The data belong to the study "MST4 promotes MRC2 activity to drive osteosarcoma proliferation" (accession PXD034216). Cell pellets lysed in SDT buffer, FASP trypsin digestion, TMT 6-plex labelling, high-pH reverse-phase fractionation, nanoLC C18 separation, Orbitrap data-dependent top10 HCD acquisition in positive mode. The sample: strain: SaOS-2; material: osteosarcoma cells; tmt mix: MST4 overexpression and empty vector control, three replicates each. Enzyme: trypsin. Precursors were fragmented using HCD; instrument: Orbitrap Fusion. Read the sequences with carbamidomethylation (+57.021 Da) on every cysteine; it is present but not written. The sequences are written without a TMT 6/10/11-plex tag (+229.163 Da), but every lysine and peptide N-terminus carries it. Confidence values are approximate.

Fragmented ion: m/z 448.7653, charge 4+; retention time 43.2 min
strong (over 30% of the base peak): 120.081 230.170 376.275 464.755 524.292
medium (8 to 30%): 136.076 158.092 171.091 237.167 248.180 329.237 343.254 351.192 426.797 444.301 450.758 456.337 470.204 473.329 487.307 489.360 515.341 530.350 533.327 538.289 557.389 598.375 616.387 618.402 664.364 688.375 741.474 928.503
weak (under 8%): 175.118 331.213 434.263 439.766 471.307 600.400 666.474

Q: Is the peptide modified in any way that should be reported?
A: Negative.

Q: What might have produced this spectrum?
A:
* GREEINFVEIK, firm, 99%

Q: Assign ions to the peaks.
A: F immonium = 120.081 | intact tag = 230.170 | b4²⁺ = 351.192 | y1 = 376.275 | b6²⁺ = 464.755 | y2 = 489.360 | b7²⁺ = 538.289 | y3 = 618.402 | b6 = 928.503

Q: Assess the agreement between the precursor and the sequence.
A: Referenced to the computed m/z of 448.7647, the error is +1.4 ppm.